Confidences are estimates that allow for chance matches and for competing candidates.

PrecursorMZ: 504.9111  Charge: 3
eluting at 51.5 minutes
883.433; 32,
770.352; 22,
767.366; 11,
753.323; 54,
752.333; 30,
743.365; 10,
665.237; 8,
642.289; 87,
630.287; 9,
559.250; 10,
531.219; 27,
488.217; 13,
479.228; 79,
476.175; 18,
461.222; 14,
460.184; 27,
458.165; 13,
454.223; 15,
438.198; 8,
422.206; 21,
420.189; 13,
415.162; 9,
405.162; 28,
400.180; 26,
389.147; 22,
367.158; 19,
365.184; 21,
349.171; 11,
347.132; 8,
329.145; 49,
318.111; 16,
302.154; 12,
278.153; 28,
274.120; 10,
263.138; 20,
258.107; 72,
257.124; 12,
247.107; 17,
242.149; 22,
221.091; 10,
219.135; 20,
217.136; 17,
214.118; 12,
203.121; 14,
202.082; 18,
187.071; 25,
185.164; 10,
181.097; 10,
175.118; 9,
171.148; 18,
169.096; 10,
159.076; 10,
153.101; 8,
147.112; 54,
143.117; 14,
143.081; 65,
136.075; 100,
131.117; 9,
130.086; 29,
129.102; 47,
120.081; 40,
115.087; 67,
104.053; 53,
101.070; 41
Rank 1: AAADAMVIQYGGSMK
Certainty: confident
Formula: C64H105N17O21S2
Monoisotopic mass: 1511.7112 Da
Matched intensity: 72%
Bond coverage: 13 of 14
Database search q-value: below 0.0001
Protein: Triosephosphate isomerase (tpiA, A0AA87TG34)
Precursor neutral mass: 1511.711 Da
Identified fragments: 147.112 y1, 278.153 y2, 365.184 y3, 422.206 y4, 479.228 y5, 642.289 y6, 770.352 y7, 883.433 y8, 143.081 b2, 214.118 b3, 329.145 b4, 400.180 b5, 531.219 b6, 630.287 b7, 743.365 b8, 129.102 y1-H2O, 130.086 y1-NH3, 461.222 y5-H2O, 752.333 y7-H2O, 753.323 y7-NH3, 115.087 a2, 159.076 int AD-CO, 187.071 int AD, 202.082 int GGS, 221.091 int YG, 242.149 int IQ, 258.107 int AAD, 302.154 int AMV, 318.111 int DAM, 389.147 int ADAM, 101.070 imm(Q), 104.053 imm(M), 136.075 imm(Y)

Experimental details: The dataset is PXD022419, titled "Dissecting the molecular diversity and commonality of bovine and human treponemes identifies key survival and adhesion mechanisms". Conditions of this sample: material: cell pellet. Proteins were digested with trypsin. Measurements were performed with Q Exactive as the instrument.